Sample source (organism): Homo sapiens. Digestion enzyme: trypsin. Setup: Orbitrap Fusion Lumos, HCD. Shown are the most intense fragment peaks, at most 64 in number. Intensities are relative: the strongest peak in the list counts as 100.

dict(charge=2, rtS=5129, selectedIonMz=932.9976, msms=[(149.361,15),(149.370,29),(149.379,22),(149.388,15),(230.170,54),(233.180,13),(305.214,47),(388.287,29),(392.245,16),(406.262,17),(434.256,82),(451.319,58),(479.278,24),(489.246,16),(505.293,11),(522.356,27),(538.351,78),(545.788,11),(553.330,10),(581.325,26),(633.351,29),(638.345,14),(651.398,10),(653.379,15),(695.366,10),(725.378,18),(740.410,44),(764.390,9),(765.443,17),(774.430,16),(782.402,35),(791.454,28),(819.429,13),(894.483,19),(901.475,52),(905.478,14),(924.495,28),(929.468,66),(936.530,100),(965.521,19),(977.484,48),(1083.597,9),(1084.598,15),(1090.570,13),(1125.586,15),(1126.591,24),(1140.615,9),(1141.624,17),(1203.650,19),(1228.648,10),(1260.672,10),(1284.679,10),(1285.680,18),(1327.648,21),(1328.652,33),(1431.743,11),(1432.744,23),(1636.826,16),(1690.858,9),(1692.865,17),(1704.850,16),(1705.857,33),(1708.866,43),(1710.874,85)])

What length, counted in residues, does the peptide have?
It has 12 residues.

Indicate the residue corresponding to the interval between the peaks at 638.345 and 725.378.
Difference 87.033, in line with serine (S) (residue mass 87.032).

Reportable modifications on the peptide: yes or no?
Yes, the peptide has a TMTpro tag on the N-terminus and a TMTpro tag on K12.

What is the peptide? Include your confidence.
  [TMTpro]-EFGSGFPVSDSK[TMTpro]	0.99

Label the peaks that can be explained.
936.530  y6
434.256  b1
538.351  y2
929.468  b6
451.319  y1
901.475  a6
305.214  whole tag
740.410  y4
782.402  b5
1328.652  b10 13C
924.495  prec-NH3(2+)
581.325  b2
1327.648  b10
725.378  b4
406.262  a1
653.379  y3
1125.586  b8
638.345  b3
1431.743  y11
553.330  a2
1284.679  y10
764.390  b5-H2O
1140.615  y8
1083.597  y7

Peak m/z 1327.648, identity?
m/z 1327.648 corresponds to b10, i.e. the first 10 residues (EFGSGFPVSD), charge 1+.

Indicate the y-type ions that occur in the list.
y1, y2, y3, y4, y6, y7, y8, y10 and y11.

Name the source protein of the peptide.
Lysine-specific demethylase 5C (KDM5C, P41229), residues 448 to 459.